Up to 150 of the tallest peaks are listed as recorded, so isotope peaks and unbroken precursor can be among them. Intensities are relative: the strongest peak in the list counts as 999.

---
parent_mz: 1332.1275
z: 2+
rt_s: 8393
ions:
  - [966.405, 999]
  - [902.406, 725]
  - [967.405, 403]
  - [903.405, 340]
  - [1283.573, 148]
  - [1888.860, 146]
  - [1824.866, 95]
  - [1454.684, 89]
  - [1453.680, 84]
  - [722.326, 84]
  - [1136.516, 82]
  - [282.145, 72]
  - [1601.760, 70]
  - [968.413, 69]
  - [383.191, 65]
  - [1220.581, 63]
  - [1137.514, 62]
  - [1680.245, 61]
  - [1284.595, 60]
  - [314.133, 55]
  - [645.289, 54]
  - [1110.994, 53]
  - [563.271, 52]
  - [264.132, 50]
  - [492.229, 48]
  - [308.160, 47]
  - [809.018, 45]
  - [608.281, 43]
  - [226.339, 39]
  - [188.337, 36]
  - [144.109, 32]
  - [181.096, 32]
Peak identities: 492.23 y4 | 722.33 y6 +TE | 966.41 y8 +PM[+15.9949] | 1136.52 y10 +GI | 1283.57 y11 +F | 1453.68 y13 +GI | 902.41 y8-CH4SO | 645.29 b6-H2O | 314.13 internal DPT | 903.41 y8-CH4SO 13C | 967.41 y8 13C | 968.41 y8 13C2 | 1137.51 y10 13C | 1454.68 y13 13C
Top hit: FDPTTTISAEFGIFGIPM[+15.9949]TEEESK
ID confidence: very likely, 90%
Modified residues: oxidation on M18 | Chemical formula: C119H179N25O42S | Calculated mass: 2662.2360 Da | Precursor error: +1.7 ppm | Cleavages seen: 6 of 23 | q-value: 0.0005 | Precursor neutral mass: 2662.240 Da | Residues the ladder does not order: F1-F11, G12-I13, G15-I16, P17-M18, T19-E20, E21-K24

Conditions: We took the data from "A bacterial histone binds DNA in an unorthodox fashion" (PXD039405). Protease: trypsin. Fragmentation = HCD.